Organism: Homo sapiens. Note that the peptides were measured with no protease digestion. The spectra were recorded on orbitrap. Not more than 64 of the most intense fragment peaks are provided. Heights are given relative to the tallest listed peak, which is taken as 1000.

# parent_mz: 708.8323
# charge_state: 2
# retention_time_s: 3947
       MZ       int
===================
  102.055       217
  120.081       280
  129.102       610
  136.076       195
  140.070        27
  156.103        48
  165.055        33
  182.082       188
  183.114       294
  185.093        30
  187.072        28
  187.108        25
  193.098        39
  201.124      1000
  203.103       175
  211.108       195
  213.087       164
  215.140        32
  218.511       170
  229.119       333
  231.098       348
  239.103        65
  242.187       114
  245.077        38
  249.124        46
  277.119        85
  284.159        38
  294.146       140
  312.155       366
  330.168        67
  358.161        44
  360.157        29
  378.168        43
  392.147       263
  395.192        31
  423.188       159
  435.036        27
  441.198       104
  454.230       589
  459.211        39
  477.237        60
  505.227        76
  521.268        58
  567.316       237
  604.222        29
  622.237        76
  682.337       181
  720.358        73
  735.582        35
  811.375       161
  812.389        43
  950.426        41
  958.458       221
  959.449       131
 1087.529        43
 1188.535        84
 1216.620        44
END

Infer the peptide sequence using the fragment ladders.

The precursor ion (m/z 708.8323, charge 2+) has a neutral mass of 1415.650 Da.

y series, C-terminal residue first, counted from water plus a proton (19.018):
y1 182.082: +163.064 = Y
y2 239.103: +57.021 = G
y4 454.230: +215.127 = a mass that would fit K + S
y5 567.316: +113.086 = L/I
y6 682.337: +115.021 = D
y7 811.375: +129.038 = E
y8 958.458: +147.083 = F
y10 1188.535: +230.077 = a mass that would fit E + T
MH+ minus the last y ion: 228.12 = a mass that would fit D + L/I, or E + V

b series (read from the N-terminus; start 1.007, a proton):
b2 229.119: +228.112 = a mass that would fit D + L/I, or E + V, or M + P
b3 330.168: +101.049 = T
b4 459.211: +129.043 = E

Partial sequence: <gap 228.112>TEFEDL<gap 215.127>GY. Any L could be I.

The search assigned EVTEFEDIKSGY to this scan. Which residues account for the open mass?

Gap 228.112 -> EV (228.111)
Gap 215.127 -> KS (215.127)
Whole peptide: calculated 1415.646 Da, measured 1415.650.

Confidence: very high
Peak annotations: a1+ at 102.055, imm. F at 120.081, imm. Y at 136.076, y1+ at 182.082, a2+ at 201.124, internal TE-CO at 203.103, b2-H2O+ at 211.108, internal TE-H2O at 213.087, b2+ at 229.119, internal TE at 231.098, y2+ at 239.103, internal IK at 242.187, internal ED at 245.077, internal EF-CO at 249.124, internal EF at 277.119, b3-H2O+ at 312.155, b3+ at 330.168, internal EDI at 358.161, internal TEF-H2O at 360.157, internal TEF at 378.168, internal FED at 392.147, b4-H2O+ at 441.198, y4+ at 454.230, b4+ at 459.211, internal VTEF at 477.237, internal FEDI at 505.227, y5+ at 567.316, y6+ at 682.337, y7+ at 811.375, y8+ at 958.458, y10+ at 1188.535